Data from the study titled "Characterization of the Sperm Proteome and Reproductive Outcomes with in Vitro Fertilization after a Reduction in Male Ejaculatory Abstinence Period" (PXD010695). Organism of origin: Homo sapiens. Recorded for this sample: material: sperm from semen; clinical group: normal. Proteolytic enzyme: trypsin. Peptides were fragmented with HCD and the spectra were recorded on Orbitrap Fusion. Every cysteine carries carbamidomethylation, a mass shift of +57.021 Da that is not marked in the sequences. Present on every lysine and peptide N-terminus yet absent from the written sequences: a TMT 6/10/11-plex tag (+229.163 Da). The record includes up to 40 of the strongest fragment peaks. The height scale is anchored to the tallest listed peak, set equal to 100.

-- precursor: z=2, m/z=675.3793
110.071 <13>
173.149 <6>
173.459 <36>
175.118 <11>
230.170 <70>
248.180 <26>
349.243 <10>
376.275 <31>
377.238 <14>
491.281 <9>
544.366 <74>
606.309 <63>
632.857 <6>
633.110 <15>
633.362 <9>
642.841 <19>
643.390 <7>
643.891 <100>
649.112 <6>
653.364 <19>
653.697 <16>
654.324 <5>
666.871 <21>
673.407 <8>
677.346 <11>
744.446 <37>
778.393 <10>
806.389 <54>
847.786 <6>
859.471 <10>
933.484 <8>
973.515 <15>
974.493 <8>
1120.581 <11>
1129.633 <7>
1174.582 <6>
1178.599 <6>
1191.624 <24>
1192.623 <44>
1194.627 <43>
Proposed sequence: FNDAEPAK (99%)
Molecular formula: C55[13C]8H98N12[15N]2O18
Precursor mass error: +3.5 ppm
Explained intensity: 47%
Cleavages seen: 6 of 7
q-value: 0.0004
Protein match: Cilia- and flagella-associated protein 47 (CFAP47, Q6ZTR5)
Location: 1476-1483
Taxon: Homo sapiens
Identified fragments:
ion	m/z
tag ion	230.17
a1	349.24
y1	376.28
b1	377.24
b2	491.28
y3	544.37
b3	606.31
y4	673.41
b4	677.35
y5	744.45
a5	778.39
b5	806.39
y6	859.47
y7	973.52